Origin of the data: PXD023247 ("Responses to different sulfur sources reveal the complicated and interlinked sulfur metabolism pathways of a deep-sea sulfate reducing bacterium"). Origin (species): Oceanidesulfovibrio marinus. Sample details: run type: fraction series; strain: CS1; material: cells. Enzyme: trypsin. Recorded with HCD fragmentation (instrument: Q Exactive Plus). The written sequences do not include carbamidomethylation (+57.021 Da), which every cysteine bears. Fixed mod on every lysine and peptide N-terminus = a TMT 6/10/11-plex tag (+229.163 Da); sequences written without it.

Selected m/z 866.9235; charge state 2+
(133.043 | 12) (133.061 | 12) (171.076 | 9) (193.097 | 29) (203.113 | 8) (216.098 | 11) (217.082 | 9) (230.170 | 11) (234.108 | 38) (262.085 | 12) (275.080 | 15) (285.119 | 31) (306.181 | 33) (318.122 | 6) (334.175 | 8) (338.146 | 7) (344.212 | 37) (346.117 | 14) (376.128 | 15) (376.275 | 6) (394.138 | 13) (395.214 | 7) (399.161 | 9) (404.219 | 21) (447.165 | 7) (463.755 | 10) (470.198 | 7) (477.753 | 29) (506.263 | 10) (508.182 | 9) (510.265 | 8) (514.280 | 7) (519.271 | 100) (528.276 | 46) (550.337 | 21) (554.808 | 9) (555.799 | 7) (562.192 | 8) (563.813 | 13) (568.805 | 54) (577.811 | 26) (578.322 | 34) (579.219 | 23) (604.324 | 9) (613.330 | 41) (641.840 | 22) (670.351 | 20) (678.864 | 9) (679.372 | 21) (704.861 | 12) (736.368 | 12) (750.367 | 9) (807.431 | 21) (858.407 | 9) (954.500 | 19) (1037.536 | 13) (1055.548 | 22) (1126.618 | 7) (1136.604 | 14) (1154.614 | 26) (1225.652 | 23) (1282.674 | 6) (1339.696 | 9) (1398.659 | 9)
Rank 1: NPHTQFTVAGGCTN
Match probability: 90%
Other contenders: none in contention
Modified residues: only the fixed ones
Monoisotopic mass: 1731.8202 Da
Precursor mass error: +7.1 ppm
Intensity explained: 70%
Cleavages seen: 12 of 13
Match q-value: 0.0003
From protein: Periplasmic [NiFe] hydrogenase large subunit (DQK91_07035, A0A6P1ZIP9)
Position in protein: 220-233
Measured neutral mass: 1731.832 Da
Specificity: one end was not made by the enzyme
Order taken from the database: P2-H3
Labelled peaks: 133.061 = y1, 234.108 = y2, 394.138 = y3, 508.182 = y5, 579.219 = y6, 344.212 = b1, 578.322 = b3, 679.372 = b4, 807.431 = b5, 954.500 = b6, 1055.548 = b7, 528.276 = b7++, 1154.614 = b8, 577.811 = b8++, 1225.652 = b9, 613.330 = b9++, 1282.674 = b10, 641.840 = b10++, 1339.696 = b11, 670.351 = b11++, 750.367 = b12++, 216.098 = y2-H2O, 217.082 = y2-NH3, 376.128 = y3-H2O, 562.192 = y6-NH3, 1037.536 = b7-H2O, 519.271 = b7-H2O++, 1136.604 = b8-H2O, 568.805 = b8-H2O++, 604.324 = b9-H2O++, 1126.618 = a8, 858.407 = p-NH3++, 262.085 = int CT, 275.080 = int GGC, 346.117 = int AGGC, 133.043 = imm C(cam), 230.170 = whole tag